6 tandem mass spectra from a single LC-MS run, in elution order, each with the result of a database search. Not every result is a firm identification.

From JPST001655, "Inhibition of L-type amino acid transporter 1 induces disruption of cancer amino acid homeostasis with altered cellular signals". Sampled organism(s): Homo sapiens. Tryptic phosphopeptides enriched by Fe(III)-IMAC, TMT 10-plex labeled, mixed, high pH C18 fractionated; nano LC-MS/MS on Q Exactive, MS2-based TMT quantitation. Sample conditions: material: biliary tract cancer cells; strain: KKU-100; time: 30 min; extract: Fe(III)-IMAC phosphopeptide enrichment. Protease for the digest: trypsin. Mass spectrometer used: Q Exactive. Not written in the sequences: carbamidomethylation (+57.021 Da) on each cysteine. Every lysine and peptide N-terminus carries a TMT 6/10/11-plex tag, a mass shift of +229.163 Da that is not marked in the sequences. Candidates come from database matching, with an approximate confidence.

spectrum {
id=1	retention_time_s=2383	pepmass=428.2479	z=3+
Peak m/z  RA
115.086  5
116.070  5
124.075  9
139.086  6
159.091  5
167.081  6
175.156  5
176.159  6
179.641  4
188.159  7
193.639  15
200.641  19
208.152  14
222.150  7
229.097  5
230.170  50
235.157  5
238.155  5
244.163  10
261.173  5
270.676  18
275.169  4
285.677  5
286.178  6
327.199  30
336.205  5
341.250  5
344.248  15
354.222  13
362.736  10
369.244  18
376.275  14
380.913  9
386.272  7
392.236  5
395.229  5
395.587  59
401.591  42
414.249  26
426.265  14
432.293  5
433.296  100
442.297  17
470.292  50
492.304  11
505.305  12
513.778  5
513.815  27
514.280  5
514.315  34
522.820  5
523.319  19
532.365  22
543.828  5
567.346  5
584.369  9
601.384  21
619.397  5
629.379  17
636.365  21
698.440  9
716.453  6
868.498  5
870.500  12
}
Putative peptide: RTPS(ph)VGK
Confidence: more likely than not
Alternative assignments: RT(ph)PSVGK - less likely
Protein: Proliferation marker protein Ki-67 (MKI67, P46013) | Protein's organism: Homo sapiens
Fragment matches under the best match: b(1)++ 193.64, intact tag 230.17, b(2)-H2O++ 235.16, b(2)++ 244.16, b(4)-H3PO4++ 327.20, y(1) 376.28, b(1) 386.27, p-H3PO4+++ 395.59, y(2) 433.30, b(2)-NH3 470.29, y(3) 532.37, b(3)-NH3 567.35, b(3) 584.37, y(4)-H3PO4 601.38, y(5)-H3PO4 698.44

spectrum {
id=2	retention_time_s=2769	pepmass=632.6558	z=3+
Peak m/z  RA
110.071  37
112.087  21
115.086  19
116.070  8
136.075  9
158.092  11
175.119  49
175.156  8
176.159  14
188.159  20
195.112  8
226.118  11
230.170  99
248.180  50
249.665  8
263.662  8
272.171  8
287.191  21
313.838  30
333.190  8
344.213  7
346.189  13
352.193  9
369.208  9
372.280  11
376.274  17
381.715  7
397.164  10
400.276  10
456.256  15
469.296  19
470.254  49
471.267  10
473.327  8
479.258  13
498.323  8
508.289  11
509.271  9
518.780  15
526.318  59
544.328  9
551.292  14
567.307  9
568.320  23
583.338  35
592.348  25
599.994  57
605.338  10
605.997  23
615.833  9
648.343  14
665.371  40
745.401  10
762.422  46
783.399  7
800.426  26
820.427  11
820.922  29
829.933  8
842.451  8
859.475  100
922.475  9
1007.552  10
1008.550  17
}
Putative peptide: GLS(ph)GPCRPPPPPQAR
Confidence: almost certain
Alternative assignments: none close
Elemental formula: C76[13C]4H132N24[15N]O24PS | Matched intensity: 58% | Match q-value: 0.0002 | Protein: Serine/threonine-protein kinase 17A (STK17A, Q9UEE5) | Protein's organism: Homo sapiens
Fragment matches: Imm-R-NH3 112.09, y(1)-NH3 158.09, y(1) 175.12, int PP 195.11, int PQ 226.12, intact tag 230.17, b(1) 287.19, y(6)++ 333.19, a(2) 372.28, y(7)++ 381.72, b(2) 400.28, b(3)-H3PO4 469.30, b(7)-H3PO4++ 470.25, y(4) 471.27, y(9)++ 508.29, b(8)-H3PO4++ 518.78, b(4)-H3PO4 526.32, y(5)-NH3 551.29, b(9)-H3PO4++ 567.31, y(5) 568.32, p-H3PO4+++ 599.99, b(10)-H3PO4++ 615.83, y(6)-NH3 648.34, y(6) 665.37, y(7)-NH3 745.40, y(7) 762.42, b(6)-H3PO4 783.40, y(8)-NH3 842.45, y(8) 859.48

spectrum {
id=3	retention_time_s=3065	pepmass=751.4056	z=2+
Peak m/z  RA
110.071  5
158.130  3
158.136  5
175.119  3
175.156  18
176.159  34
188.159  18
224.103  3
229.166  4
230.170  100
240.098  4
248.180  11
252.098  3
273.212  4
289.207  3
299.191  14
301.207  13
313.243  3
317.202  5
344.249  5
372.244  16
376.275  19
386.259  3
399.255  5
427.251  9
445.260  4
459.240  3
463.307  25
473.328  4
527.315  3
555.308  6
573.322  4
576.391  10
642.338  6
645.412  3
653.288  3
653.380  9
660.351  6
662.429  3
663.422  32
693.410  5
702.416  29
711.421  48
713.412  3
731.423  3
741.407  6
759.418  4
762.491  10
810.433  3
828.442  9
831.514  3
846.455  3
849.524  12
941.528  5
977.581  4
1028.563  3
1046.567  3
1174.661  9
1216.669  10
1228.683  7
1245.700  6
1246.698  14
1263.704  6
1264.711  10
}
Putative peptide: S(ph)QQSVSLSK
Confidence: highly likely
Alternative assignments: SQQS(ph)VSLSK - less likely
Elemental formula: C55[13C]8H111N14[15N]2O23P | Matched intensity: 46% | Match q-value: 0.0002 | Protein: A-kinase anchor protein 13 (AKAP13, Q12802) | Protein's organism: Homo sapiens
Fragment matches under the best match: intact tag 230.17, y(1) 376.28, b(2)-H3PO4 427.25, y(2) 463.31, b(3)-H3PO4 555.31, y(3) 576.39, b(4)-H3PO4 642.34, y(4)-H2O 645.41, b(3) 653.29, y(4) 663.42, p-H3PO4++ 702.42, b(5)-H3PO4 741.41, y(5) 762.49, b(6)-H3PO4 828.44, y(6)-H2O 831.51, y(6) 849.52, b(7)-H3PO4 941.53, y(7) 977.58, b(8)-H3PO4 1028.56

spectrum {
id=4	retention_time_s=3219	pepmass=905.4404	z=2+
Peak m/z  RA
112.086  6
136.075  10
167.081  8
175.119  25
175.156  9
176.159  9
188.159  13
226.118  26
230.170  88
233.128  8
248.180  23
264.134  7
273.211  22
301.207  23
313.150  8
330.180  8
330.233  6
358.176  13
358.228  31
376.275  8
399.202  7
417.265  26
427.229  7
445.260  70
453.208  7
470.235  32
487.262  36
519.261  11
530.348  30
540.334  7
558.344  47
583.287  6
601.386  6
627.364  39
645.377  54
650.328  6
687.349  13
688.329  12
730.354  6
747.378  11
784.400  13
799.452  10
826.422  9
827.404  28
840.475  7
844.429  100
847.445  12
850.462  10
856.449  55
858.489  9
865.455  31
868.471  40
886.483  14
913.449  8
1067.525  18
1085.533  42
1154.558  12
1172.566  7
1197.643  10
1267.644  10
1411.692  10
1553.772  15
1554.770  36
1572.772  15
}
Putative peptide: AGSISPGS(ph)PPYPQSR
Confidence: almost certain
Alternative assignments: none close
Elemental formula: C73[13C]4H122N20[15N]O27P | Matched intensity: 71% | Protein: Tensin-2 (TNS2, Q63HR2) | Protein's organism: Homo sapiens
Fragment matches: Imm-R-NH3 112.09, Imm-Y 136.08, y(1) 175.12, int PQ 226.12, intact tag 230.17, a(1) 273.21, b(1) 301.21, int PQS 313.15, a(2) 330.23, int PPY 358.18, b(2) 358.23, a(3) 417.27, b(3) 445.26, y(4)-NH3 470.24, y(4) 487.26, a(4) 530.35, b(4)-H2O 540.33, b(4) 558.34, int PPYPQ 583.29, b(5)-H2O 627.36, b(5) 645.38, y(5) 650.33, y(6)-NH3 730.35, y(6) 747.38, b(7) 799.45, y(7)-H2O 826.42, y(7)-NH3 827.40, y(7) 844.43, p-H3PO4++ 856.45, b(8)-H3PO4 868.47, y(8)-H3PO4 913.45, y(10)-H3PO4 1067.53, y(11)-H3PO4 1154.56, y(12)-H3PO4 1267.64, y(14)-H3PO4 1411.69

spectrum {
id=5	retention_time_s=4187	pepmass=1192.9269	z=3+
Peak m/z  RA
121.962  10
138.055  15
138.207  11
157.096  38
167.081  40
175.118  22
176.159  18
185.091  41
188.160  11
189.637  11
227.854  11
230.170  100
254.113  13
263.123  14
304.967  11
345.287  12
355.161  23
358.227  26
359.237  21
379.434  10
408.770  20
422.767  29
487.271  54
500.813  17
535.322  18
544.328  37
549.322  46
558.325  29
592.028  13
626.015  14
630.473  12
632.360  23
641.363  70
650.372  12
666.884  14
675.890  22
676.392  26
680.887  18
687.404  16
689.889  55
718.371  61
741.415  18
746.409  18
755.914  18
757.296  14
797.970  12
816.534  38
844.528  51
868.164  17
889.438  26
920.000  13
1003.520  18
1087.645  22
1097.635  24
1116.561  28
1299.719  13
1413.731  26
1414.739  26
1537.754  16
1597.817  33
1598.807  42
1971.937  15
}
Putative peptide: QEKPSS(ph)PSPMPSSTPSPSLNLGNTEEAIR
Confidence: about even
Alternative assignments: QEKPSSPS(ph)PMPSSTPSPSLNLGNTEEAIR - less likely; QEKPS(ph)SPSPMPSSTPSPSLNLGNTEEAIR - less likely; QEKPSSPSPMPSST(ph)PSPSLNLGNTEEAIR - less likely
Fragment matches under the best match: y(1) 175.12, intact tag 230.17, b(1) 358.23, y(3) 359.24, b(3)++ 422.77, b(2) 487.27, b(6)-H3PO4++ 549.32, b(8)-H3PO4++ 641.36, b(9)-H3PO4++ 689.89, y(6) 718.37, a(3) 816.53, b(3) 844.53, y(8) 889.44, b(6)-H3PO4 1097.64, y(10) 1116.56, y(13) 1413.73, y(13) M+1 1414.74, y(15) 1597.82, y(15) M+1 1598.81

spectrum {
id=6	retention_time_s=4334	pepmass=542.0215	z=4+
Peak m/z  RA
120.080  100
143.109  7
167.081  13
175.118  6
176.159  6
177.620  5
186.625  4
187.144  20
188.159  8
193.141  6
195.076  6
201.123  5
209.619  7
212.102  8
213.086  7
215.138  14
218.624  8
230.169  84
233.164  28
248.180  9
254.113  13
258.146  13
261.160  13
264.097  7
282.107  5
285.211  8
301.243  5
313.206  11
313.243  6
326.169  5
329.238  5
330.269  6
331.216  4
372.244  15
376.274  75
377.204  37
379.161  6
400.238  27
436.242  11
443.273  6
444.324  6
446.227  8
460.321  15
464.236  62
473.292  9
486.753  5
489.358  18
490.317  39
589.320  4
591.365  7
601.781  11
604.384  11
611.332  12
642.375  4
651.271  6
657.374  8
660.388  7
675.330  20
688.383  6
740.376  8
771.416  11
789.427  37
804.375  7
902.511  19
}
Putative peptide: M(ox)SPNETLFLES(ph)TNK
Confidence: highly likely
Alternative assignments: none close
Elemental formula: C85[13C]8H152N19[15N]2O33PS | Matched intensity: 67% | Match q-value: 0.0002
Fragment matches: Imm-F 120.08, int TL-CO 187.14, int PN 212.10, int TL 215.14, intact tag 230.17, int LF-CO 233.16, int LF 261.16, y(1) 376.27, b(1) 377.20, b(2)-CH4SO 400.24, a(2) 436.24, b(2)-H2O 446.23, b(2) 464.24, y(2)-NH3 473.29, y(2) 490.32, y(3) 591.37, b(4)-CH4SO 611.33, y(4)-H3PO4 660.39, b(4) 675.33, b(5)-CH4SO 740.38, y(5)-H3PO4 789.43, b(5) 804.38, y(6)-H3PO4 902.51